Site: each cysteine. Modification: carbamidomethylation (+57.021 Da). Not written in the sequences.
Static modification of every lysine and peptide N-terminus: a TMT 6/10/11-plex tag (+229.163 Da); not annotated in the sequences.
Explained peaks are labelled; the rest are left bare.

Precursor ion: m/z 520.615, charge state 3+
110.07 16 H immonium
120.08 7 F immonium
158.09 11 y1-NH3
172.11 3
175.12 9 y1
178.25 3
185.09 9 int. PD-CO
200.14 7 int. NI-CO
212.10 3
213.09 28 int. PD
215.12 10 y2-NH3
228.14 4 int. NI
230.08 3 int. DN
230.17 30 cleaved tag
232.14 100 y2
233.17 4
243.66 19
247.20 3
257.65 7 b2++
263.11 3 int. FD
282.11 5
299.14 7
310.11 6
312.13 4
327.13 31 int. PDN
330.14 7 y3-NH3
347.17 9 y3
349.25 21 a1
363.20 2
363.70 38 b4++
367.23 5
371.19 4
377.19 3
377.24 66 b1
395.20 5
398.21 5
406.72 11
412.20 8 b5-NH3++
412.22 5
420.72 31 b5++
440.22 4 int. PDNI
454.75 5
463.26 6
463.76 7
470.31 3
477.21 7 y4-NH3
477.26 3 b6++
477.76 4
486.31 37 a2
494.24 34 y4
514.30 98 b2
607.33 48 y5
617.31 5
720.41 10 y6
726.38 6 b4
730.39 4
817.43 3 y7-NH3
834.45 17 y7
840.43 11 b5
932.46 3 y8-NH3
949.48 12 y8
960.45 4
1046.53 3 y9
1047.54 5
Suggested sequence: FHPDNIIFDGR, almost certain
Formula: C69[13C]4H107N18[15N]O19
Theoretical neutral mass: 1558.8095 Da
Share of listed intensity explained: 85%
Source protein: Thioredoxin (Dhaf_0807, B8FWY4)
Residues: 230-240
Species: Desulfitobacterium hafniense
Observed mass: 1558.823 Da
Order not fixed by the main ion series: none

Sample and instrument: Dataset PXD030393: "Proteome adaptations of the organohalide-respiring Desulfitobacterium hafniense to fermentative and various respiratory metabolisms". Sample: Desulfitobacterium hafniense DCB-2. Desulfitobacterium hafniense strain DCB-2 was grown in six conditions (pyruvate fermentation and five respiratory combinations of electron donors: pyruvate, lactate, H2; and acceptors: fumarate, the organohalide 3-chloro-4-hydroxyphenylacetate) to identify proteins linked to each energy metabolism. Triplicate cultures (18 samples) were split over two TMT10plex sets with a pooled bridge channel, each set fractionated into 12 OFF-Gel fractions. Digest: trypsin. Instrument and fragmentation method: Orbitrap Fusion Lumos, HCD.